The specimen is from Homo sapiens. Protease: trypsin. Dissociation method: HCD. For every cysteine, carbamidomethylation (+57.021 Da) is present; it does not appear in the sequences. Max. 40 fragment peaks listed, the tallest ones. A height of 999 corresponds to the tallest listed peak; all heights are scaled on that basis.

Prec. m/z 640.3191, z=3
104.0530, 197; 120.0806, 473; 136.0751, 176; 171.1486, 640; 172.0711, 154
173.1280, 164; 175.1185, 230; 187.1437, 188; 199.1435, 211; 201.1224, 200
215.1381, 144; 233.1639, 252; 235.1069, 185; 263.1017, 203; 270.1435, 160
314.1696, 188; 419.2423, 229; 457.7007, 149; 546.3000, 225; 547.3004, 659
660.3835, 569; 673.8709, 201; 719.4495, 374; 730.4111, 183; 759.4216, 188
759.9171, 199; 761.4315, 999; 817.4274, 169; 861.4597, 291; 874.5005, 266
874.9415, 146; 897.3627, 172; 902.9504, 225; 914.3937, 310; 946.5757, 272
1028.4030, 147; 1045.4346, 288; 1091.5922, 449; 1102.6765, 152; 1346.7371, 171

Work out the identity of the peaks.
y1 at 175.1185, y3 at 419.2423, y4 at 547.3004, y5 at 660.3835, y6 at 761.4315, y12²⁺ at 759.4216, y15²⁺ at 902.9504, b2 at 172.0711, b8 at 914.3937, b8²⁺ at 457.7007, b9 at 1045.4346, b8-NH3 at 897.3627, b9-NH3 at 1028.4030, internal LT-CO at 187.1437, internal LT at 215.1381, imm(M) at 104.0530, y12²⁺ 13C at 759.9171

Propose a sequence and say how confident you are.
NGDDLRQDMLTLQMLR
Certainty: very high, 99%

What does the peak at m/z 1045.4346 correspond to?
m/z 1045.4346 is assigned as b9, that is, the first 9 residues (NGDDLRQDM), charge 1+.

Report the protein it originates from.
Phosphatidylinositol 4,5-bisphosphate 3-kinase catalytic subunit beta isoform (PIK3CB, P42338), residues 806 to 821.

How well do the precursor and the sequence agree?
The computed m/z is 640.3206; the error is therefore -2.4 ppm.

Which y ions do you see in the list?
y1, y3, y4, y5, y6, y12 and y15.